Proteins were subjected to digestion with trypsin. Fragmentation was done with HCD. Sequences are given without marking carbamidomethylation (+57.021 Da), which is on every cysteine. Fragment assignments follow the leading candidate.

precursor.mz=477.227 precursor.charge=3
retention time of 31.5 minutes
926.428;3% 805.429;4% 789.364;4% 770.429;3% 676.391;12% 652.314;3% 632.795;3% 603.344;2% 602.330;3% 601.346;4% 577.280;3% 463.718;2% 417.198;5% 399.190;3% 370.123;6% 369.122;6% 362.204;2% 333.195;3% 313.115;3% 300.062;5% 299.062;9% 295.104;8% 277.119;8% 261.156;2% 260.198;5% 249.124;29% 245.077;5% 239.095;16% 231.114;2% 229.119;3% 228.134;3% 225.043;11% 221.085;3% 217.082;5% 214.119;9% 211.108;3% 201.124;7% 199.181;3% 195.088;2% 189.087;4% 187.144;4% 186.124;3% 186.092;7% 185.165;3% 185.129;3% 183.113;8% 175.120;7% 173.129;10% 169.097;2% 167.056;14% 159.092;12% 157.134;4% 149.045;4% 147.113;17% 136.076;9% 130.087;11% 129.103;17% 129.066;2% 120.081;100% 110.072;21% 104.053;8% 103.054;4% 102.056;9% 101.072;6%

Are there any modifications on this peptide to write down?
No, none.

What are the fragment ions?
147.113 y1, 333.195 y2, 652.314 y5, 789.364 y6, 926.428 y7, 463.718 y7 2+, 577.280 y9 2+, 277.119 b2, 129.103 y1-H2O, 130.087 y1-NH3, 632.795 y10-H2O 2+, 249.124 a2, 195.088 internal HG, 201.124 internal EV-CO, 211.108 internal EV-H2O, 228.134 internal VQ, 229.119 internal EV, 101.072 imm. Q, 102.056 imm. E, 110.072 imm. H, 120.081 imm. F, 159.092 imm. W

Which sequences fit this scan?
FEVQHHGDFWK - 99%